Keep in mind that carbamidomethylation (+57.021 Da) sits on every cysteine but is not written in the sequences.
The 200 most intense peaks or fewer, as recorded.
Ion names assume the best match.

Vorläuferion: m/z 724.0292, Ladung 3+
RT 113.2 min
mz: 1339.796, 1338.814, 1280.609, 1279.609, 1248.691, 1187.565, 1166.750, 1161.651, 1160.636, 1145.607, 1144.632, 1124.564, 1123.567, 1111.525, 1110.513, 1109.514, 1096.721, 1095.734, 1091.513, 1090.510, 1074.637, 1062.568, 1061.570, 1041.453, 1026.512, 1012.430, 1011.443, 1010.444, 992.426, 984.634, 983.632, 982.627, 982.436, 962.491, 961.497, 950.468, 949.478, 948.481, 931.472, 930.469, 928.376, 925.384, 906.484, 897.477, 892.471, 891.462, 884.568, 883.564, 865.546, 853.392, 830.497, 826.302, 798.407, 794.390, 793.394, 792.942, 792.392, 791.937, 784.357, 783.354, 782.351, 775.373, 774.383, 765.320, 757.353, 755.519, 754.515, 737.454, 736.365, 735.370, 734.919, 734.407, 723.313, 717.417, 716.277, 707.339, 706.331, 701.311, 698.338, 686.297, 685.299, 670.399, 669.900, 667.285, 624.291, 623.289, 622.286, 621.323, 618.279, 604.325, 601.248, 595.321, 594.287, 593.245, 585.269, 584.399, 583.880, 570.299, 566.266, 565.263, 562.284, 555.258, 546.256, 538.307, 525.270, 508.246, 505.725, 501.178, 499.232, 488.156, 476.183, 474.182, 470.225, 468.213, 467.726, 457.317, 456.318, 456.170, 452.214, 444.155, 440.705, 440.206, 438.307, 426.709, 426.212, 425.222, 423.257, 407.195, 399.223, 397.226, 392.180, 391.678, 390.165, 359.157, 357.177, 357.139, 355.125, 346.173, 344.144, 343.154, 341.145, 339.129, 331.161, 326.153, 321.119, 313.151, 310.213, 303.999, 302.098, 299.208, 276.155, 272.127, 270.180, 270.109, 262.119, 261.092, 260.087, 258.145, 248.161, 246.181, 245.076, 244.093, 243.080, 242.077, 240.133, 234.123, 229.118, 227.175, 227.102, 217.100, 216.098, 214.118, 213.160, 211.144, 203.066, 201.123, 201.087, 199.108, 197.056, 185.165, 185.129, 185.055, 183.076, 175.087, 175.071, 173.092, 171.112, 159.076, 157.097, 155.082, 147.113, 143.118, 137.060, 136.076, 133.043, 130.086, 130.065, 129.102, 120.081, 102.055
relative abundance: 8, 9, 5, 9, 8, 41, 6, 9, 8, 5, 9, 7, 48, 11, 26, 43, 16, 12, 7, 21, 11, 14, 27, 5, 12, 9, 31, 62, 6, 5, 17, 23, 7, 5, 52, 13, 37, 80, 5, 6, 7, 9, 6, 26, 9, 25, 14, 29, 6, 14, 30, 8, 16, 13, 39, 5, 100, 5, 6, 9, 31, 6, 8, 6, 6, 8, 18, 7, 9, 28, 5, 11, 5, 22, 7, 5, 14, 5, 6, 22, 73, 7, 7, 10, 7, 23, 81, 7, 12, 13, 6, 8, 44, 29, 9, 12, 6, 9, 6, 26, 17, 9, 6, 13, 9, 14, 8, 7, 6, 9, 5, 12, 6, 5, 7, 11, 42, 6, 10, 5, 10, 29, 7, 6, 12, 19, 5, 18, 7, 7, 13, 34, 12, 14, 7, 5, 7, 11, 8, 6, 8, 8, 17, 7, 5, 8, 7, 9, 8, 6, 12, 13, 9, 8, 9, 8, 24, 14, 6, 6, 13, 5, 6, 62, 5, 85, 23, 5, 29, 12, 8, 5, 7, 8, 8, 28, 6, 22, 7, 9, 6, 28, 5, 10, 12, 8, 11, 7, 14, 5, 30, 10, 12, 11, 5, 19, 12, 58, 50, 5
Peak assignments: 147.113 y1 +K, 276.155 y2 +E, 407.195 y3 +M, 508.246 y4 +T, 565.263 y5 +G, 622.286 y6 +G, 735.370 y7 +I, 792.392 y8 +G, 891.462 y9 +V, 948.481 y10 +G, 1061.570 y11 +I, 1160.636 y12 +V, 185.129 b2 +LA, 525.270 b6, 685.299 b7 +C, 782.351 b8 +P, 1010.444 b10 +PM, 1109.514 b11 +V, 1279.609 b13 +IG, 129.102 y1-H2O, 130.086 y1-NH3, 258.145 y2-H2O, 390.165 y3-NH3, 774.383 y8-H2O, 775.373 y8-NH3, 930.469 y10-H2O, 667.285 b7-H2O, 765.320 b8-NH3, 992.426 b10-H2O, 214.118 int(GVG), 216.098 int(GGT), 270.109 int(GPN(+0.98)), 270.180 int(VIG), 326.153 int(PPM), 341.145 int(AGPN(+0.98)), 425.222 int(PPMV), 444.155 int(PN(+0.98)AC), 538.307 int(PPMVI), 102.055 immonium E, 133.043 immonium C(cam), 566.266 y5 isotope, 623.289 y6 isotope, 624.291 y6 2nd isotope, 686.297 b7 isotope, 783.354 b8 isotope, 784.357 b8 2nd isotope, 793.394 y8 isotope, 892.471 y9 isotope, 931.472 y10-H2O isotope, 949.478 y10 isotope, 1011.443 b10 isotope, 1062.568 y11 isotope, 1110.513 b11 isotope, 1111.525 b11 2nd isotope, 1280.609 b13 isotope
Top hit: LAGPN(+0.98)ACPPMVIGVGIGGTMEK (very likely, 90%)
PTMs: deamidation on N5; Formula: C93H156N24O29S3; Calculated mass: 2169.0632 Da; Error: +1.2 ppm; Intensity explained: 38%; Bonds covered: 16 of 21; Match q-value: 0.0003; Protein: Fumarate hydratase (HCBAA847_0869, A0AAI8MND8); Protein's organism: Helicobacter cinaedi; Neutral mass: 2169.066 Da; Order not shown by the fragments: L1-A2, G3-A6, P9-M10

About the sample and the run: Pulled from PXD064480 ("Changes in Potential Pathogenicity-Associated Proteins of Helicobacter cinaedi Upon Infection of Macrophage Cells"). Origin (species): Helicobacter cinaedi CCUG 18818 = ATCC BAA-847. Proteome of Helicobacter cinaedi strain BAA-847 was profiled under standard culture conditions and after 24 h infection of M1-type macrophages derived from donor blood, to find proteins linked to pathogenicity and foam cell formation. The sample: strain: ATCC BAA-847. enzyme=trypsin. These spectra were measured on Q Exactive HF.